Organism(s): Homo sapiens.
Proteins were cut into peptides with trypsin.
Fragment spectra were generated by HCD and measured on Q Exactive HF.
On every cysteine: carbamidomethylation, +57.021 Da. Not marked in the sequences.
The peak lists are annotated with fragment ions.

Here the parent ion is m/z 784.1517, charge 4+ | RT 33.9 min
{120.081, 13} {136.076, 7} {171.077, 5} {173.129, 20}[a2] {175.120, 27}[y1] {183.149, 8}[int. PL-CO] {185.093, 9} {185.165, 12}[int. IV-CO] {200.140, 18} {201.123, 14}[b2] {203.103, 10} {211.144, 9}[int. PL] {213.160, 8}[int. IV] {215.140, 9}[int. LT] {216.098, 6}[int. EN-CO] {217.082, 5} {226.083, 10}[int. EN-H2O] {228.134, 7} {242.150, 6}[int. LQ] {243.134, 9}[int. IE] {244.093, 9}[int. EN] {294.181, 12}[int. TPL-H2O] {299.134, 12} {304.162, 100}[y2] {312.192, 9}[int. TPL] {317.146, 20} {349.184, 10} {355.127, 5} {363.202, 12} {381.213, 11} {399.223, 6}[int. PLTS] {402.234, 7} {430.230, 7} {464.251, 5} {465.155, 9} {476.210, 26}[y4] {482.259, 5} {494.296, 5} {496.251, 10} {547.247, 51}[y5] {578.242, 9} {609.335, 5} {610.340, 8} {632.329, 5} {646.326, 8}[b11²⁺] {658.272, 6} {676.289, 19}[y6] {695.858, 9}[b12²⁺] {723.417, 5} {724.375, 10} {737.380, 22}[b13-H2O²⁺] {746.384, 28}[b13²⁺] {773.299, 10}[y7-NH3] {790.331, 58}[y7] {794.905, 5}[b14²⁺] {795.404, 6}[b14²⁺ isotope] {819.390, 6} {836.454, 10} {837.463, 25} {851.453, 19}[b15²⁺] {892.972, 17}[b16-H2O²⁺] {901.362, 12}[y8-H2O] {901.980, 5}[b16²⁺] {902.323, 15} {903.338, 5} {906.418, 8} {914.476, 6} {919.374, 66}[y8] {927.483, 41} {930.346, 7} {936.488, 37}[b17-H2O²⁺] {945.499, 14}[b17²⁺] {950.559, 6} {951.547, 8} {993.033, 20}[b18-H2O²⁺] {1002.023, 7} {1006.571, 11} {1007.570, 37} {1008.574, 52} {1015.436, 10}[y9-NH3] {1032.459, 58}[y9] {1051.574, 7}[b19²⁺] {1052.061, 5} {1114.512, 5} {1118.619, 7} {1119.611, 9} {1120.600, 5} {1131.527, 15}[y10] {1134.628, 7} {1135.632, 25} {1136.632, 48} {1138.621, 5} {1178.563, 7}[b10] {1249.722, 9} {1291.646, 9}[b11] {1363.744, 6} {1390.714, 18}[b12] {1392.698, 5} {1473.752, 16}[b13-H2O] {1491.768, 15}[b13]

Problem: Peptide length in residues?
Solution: 28 residues in total.

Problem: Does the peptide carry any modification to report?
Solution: Yes, specifically oxidation on M5.

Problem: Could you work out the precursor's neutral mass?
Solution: The neutral mass is 3132.578 Da, from (m/z − 1.00728) × 4.

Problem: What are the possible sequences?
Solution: SILQM(ox)SLDHHIVTPLTSLVIENEAGDER (prob. 0.99)

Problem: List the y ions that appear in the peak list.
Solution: y1, y2, y4, y5, y6, y7, y8, y9 and y10.

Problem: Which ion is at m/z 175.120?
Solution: m/z 175.120 is assigned as y1, that is, the last residue (R), charge 1+.

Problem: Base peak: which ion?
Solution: mz=304.162; ion=y2; description=the last 2 residues (ER), charge 1+